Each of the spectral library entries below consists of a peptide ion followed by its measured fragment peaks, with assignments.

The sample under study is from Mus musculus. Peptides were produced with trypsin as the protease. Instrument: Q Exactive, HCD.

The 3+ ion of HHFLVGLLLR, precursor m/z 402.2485
(86.097, 999) <immonium L/I>|(571.391, 993) <y5>|(404.182, 424) <b3-18>|(422.192, 420) <b3>|(275.124, 393) <b2>|(535.276, 310) <b4>|(254.144, 298)|(175.119, 271) <y1>|
(120.081, 223) <immonium F>|(670.458, 209) <y6>|(288.202, 204) <y2>|(426.213, 177)|(110.071, 159) <immonium H>|(143.118, 141) <int(GL-28)>|(514.371, 133) <y4>|(691.365, 98) <b6>|
(284.196, 94) <int(GLL)>|(271.176, 87) <y2-17>|(258.098, 87)|(268.142, 62) <b4^2>|(507.277, 56)|(199.180, 54) <int(LL-28)>|(301.014, 47)|(171.112, 47) <int(GL)>|
(158.092, 46) <y1-17>|(384.259, 42) <y3-17>|(380.208, 38)|(202.107, 37)|(84.081, 36)|(211.600, 36) <b3^2>|(398.219, 34) <int(HFL)>|(201.146, 34) <y3^2>|
(303.679, 32)|(285.134, 31) <int(HF)>|(517.268, 29) <b4-18>|(554.373, 25)|(129.102, 17) <int(VG-28)>|(673.357, 16) <b6-18>|(227.175, 16) <int(LL)>|(313.128, 16)|
(123.080, 16)|(804.442, 16) <b7>|(183.101, 15)|(346.185, 15) <b6^2>|(197.602, 14)|(233.164, 14)|(260.197, 14)|(252.156, 14)|
(298.049, 14)|(358.068, 14)|(198.034, 14)|(157.097, 13) <int(VG)>|(230.024, 13)|(283.004, 13)|(270.181, 13) <int(LVG)>|(304.061, 13)|
(169.086, 12)|(247.130, 12) <a2>|(109.065, 12)|(175.104, 12)|(156.113, 11)|(116.071, 11)|(185.165, 11)|(240.022, 10)|
(136.075, 10)
ID confidence: secure, 99%

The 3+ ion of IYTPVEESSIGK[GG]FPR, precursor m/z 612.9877
(136.076, 999) <immonium Y>|(249.159, 710) <a2>|(718.402, 662) <y5>|(975.438, 588)|(251.150, 584)|(1263.629, 580) <y10>|(223.155, 566)|(1005.551, 495) <y8>|
(277.155, 494) <b2>|(974.445, 414)|(169.134, 370) <int(PV-28)>|(730.380, 354) <y12^2>|(272.171, 329) <y2>|(1134.590, 325) <y9>|(419.240, 318) <y3>|(326.171, 257) <int(PVE)>|
(197.128, 248) <int(PV)>|(780.905, 246) <y13^2>|(604.288, 221)|(175.119, 146) <y1>|(831.483, 143) <y6>|(918.507, 127) <y7>|(129.102, 119)|(201.123, 109) <int(SI)>|
(199.108, 97) <int(TP)>|(1087.516, 94)|(1362.690, 91) <y11>|(280.167, 88)|(1007.715, 88)|(147.112, 87)|(427.221, 84) <int(TPVE)>|(370.686, 82)|
(455.216, 79) <int(PVEE)>|(229.119, 72) <int(VE)>
ID confidence: secure, 99%